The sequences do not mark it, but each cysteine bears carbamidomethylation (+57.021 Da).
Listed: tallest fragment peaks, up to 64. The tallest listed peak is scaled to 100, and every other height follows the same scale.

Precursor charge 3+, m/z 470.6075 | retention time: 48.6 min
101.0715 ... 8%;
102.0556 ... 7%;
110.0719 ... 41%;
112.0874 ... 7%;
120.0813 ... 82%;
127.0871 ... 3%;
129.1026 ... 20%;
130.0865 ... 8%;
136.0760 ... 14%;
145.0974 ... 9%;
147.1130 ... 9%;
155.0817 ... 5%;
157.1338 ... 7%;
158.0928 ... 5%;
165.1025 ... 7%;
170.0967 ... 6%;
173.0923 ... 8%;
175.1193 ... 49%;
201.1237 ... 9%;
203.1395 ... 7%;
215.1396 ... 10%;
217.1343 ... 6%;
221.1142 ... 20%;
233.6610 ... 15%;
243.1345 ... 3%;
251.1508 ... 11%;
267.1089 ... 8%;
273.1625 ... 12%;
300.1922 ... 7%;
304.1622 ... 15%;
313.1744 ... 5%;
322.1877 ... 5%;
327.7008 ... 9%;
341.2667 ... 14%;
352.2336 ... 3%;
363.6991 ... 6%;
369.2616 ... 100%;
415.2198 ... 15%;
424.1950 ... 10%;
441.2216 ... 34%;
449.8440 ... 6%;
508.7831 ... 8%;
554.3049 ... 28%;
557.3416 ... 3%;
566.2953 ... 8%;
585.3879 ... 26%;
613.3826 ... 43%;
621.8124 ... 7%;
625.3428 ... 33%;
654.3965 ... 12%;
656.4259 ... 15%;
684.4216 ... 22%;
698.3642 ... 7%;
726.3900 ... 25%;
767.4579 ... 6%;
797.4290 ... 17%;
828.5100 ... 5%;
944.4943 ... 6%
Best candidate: RLVPFATALHER - 0.99
Mods: none
Calculated monoisotopic mass: 1408.7939 Da
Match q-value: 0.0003
Protein: Apolipoprotein A-IV (APOA4, F6RZ27)
Taxon: Equus caballus
Marked peaks:
* 175.12 = y1
* 304.16 = y2
* 441.22 = y3
* 221.11 = y3(2+)
* 554.30 = y4
* 625.34 = y5
* 313.17 = y5(2+)
* 726.39 = y6
* 363.70 = y6(2+)
* 797.43 = y7
* 944.49 = y8
* 369.26 = b3
* 233.66 = b4(2+)
* 613.38 = b5
* 684.42 = b6
* 158.09 = y1-17
* 424.20 = y3-17
* 127.09 = b2-17(2+)
* 352.23 = b3-17
* 767.46 = b7-18
* 341.27 = a3
* 585.39 = a5
* 656.43 = a6
* 145.10 = int AT-28
* 155.08 = int AT-18
* 173.09 = int AT
* 251.15 = int LH
* 267.11 = int HE
* 322.19 = int ALH
* 102.06 = immonium E
* 110.07 = immonium H
* 112.09 = immonium R-17
* 120.08 = immonium F

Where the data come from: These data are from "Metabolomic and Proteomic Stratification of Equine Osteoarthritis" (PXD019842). The sample originates from Equus caballus. Digestion of the proteins employed trypsin. Mass spectrometer: Q Exactive.